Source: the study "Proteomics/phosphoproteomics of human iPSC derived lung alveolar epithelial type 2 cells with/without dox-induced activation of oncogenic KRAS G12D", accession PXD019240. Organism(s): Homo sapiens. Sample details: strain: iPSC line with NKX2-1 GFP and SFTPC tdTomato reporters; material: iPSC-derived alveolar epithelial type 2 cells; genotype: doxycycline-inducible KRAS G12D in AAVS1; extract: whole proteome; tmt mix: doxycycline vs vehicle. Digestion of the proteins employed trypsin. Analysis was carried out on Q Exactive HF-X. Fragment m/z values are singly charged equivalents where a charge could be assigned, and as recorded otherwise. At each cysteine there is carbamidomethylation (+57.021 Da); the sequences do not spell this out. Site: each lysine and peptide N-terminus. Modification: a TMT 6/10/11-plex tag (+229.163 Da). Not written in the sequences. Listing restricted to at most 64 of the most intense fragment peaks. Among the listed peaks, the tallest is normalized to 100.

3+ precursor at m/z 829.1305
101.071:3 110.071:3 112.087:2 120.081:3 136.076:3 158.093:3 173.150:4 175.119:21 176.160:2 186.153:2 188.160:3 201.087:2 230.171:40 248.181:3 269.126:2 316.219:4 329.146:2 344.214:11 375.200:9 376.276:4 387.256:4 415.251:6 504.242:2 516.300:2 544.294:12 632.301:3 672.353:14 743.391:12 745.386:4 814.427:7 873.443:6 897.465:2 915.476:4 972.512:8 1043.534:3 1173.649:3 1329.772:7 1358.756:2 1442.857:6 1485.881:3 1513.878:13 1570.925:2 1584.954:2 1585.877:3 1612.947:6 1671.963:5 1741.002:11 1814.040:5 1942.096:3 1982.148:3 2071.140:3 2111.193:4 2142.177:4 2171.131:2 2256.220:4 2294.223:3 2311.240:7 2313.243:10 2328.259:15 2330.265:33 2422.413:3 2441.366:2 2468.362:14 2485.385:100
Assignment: NAEQAATQLKVQLQEAER (very strong)
Molecular formula: C100[13C]8H183N29[15N]2O35; Precursor mass error: -0.2 ppm; Share of listed intensity explained: 74%; Protein: Kinectin (KTN1, Q86UP2); Residues: 478-495; Observed mass: 2484.370 Da
What each peak is: y1 +R = 175.119, y3 +AE = 375.200, y4 +E = 504.242, y5 +Q = 632.301, y6 +L = 745.386, y7 +Q = 873.443, y8 +V = 972.512, y9 +K = 1329.772, y10 +L = 1442.857, y11 +Q = 1570.925, y12 +T = 1671.963, y14 +AA = 1814.040, y15 +Q = 1942.096, y16 +E = 2071.140, y17 +A = 2142.177, b1 +N = 344.214, b2 +A = 415.251, b3 +E = 544.294, b4 +Q = 672.353, b5 +A = 743.391, b6 +A = 814.427, b7 +T = 915.476, b8 +Q = 1043.534, b10 +LK = 1513.878, b11 +V = 1612.947, b12 +Q = 1741.002, b14 +LQ = 1982.148, b15 +E = 2111.193, y1-NH3 = 158.093, b7-H2O = 897.465, a1 = 316.219, a2 = 387.256, a3 = 516.300, a10 = 1485.881, a11 = 1584.954, p = 2485.385, internal AE = 201.087, internal AEQ = 329.146, imm(Q) = 101.071, imm(R-NH3) = 112.087, tag ion = 230.171